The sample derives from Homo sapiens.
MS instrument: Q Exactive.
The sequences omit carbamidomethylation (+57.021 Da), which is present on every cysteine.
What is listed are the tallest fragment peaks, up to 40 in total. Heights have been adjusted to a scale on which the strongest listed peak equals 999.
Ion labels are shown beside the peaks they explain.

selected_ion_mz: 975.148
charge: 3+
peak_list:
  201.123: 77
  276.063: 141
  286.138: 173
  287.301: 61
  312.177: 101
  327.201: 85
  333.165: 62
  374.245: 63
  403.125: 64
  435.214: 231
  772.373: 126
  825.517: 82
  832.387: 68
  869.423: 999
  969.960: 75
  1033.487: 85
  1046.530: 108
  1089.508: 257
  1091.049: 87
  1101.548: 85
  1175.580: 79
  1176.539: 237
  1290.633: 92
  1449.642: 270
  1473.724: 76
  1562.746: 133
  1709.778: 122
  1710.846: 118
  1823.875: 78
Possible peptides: unknown
Measured neutral mass: 2922.422 Da